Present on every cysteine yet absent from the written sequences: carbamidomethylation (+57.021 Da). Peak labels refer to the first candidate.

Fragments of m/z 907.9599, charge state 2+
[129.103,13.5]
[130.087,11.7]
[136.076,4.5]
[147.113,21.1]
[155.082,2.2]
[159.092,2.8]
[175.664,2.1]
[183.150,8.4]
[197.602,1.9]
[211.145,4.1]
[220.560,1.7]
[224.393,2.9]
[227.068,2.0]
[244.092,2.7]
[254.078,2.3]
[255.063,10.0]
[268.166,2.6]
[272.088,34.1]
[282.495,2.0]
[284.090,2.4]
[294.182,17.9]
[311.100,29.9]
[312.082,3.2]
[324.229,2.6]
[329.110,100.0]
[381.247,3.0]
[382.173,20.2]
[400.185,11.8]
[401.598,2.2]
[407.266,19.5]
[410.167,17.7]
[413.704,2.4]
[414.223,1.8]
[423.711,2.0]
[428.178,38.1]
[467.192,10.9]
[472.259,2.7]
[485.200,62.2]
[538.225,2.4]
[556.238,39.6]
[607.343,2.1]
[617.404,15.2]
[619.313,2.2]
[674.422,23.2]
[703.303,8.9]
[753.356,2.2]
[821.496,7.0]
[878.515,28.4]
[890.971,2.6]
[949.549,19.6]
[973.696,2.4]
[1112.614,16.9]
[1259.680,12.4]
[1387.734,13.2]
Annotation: 129.103 is y1-18; 130.087 is y1-17; 136.076 is imm Y; 147.113 is y1; 155.082 is int GP; 183.150 is int PI-28; 211.145 is int PI; 244.092 is a2; 254.078 is b2-18; 255.063 is b2-17; 268.166 is int GPI; 272.088 is b2; 294.182 is y2; 311.100 is b3-18; 312.082 is b3-17; 324.229 is int PIL; 329.110 is b3; 400.185 is a4; 407.266 is y3; 410.167 is b4-18; 428.178 is b4; 467.192 is b5-18; 485.200 is b5; 538.225 is b6-18; 556.238 is b6; 617.404 is y5; 674.422 is y6; 703.303 is b7; 821.496 is y7; 878.515 is y8; 949.549 is y9; 1112.614 is y10; 1259.680 is y11; 1387.734 is y13
Putative peptide: [Formyl]-NEGVGAFYAGFGPILFK
Probability correct: 90%
Calculated monoisotopic mass: 1813.9039 Da | Precursor error: +0.7 ppm | Explained intensity: 91% | Bond coverage: 14 of 16 | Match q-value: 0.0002 | Protein match: Mitochondrial phosphate carrier protein (SMACR_04143, A0A8S8ZS97) | Residues: 175-191 | Measured neutral mass: 1813.905 Da | Order not shown by the fragments: N1-E2, P13-I14

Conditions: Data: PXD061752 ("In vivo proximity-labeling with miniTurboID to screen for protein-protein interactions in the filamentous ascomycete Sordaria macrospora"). The origin of the sample is Sordaria macrospora. Sample conditions: material: mycelium, biotin affinity-enriched proteins; medium: Biomalt maize medium. Protein cleavage by trypsin. MS/MS acquired on Q Exactive HF. Peaks come from MaxQuant's processed lists, in which most multiply charged fragments are given as 1+.